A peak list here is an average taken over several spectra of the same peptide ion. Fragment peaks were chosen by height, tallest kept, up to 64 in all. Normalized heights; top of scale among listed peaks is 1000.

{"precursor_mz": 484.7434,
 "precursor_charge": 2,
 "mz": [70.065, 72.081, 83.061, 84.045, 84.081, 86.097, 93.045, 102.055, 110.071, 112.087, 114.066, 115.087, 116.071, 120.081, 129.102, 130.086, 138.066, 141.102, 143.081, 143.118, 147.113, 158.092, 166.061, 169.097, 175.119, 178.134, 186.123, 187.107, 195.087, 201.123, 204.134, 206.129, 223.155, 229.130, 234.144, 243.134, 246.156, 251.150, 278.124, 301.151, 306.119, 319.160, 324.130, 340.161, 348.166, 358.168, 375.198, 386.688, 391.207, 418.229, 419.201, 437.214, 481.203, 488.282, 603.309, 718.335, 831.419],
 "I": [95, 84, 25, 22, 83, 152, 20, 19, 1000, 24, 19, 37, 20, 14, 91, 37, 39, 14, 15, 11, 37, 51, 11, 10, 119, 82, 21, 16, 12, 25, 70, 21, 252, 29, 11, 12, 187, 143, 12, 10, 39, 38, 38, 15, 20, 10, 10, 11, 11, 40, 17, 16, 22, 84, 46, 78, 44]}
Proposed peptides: {"HLDDIEAR": "99%"}
PTMs: none | Explained intensity: 67% | Stretches of unproven order: none
Fragment matches: immonium H = 110.071 | a2 = 223.155 | y2 = 246.156 | immonium L/I = 86.097 | b2 = 251.150 | y1 = 175.119 | y4 = 488.282 | y6 = 718.335 | y1-NH3 = 158.092 | y5 = 603.309 | y7 = 831.419 | y2-NH3 = 229.130 | immonium R-NH3 = 112.087 | immonium E-H2O = 84.045 | b4 = 481.203 | b3-H2O = 348.166 | immonium E = 102.055 | int IE = 243.134 | y3 = 375.198 | y3-NH3 = 358.168

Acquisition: Biological source: Escherichia coli. Precursor fragmentation: HCD.